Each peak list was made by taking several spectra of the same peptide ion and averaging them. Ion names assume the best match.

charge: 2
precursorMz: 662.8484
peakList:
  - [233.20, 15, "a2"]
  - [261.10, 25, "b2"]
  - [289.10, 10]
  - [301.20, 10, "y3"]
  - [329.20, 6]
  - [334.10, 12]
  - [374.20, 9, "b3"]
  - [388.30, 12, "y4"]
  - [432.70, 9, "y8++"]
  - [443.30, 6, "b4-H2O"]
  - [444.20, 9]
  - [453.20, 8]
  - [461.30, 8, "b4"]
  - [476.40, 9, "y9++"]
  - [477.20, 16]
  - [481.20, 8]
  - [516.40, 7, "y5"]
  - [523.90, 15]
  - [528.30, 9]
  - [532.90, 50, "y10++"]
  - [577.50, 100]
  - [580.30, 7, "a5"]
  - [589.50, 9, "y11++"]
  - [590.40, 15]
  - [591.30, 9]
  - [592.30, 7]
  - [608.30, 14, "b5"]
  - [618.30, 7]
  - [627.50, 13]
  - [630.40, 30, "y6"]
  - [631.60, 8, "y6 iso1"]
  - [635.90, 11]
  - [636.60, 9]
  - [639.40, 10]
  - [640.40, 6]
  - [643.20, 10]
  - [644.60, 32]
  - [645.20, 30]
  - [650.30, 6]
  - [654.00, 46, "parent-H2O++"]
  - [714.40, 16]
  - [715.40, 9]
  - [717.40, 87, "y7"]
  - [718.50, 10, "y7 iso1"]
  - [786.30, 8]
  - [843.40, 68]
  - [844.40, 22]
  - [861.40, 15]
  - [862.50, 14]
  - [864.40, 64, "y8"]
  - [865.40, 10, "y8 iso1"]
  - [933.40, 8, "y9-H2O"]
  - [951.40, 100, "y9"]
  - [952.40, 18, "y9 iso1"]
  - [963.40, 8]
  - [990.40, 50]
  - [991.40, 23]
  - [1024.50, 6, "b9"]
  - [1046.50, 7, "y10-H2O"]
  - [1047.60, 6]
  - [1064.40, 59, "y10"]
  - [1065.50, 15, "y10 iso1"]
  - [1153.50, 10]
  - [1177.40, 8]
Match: FLLSFSNQSGPK
P(correct): 99%
Close rivals: nothing close
Mods: none
Formula: C61H93N15O18
Theoretical neutral mass: 1323.6823 Da
Matched intensity: 52%
Protein match: UPF0744 protein C106.03 (SPBC106.03, Q9URV8)
Position in protein: 154-165

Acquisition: Sample origin: Schizosaccharomyces pombe. Fragmented by CID. The fragment scans are low resolution (about ±0.5 m/z).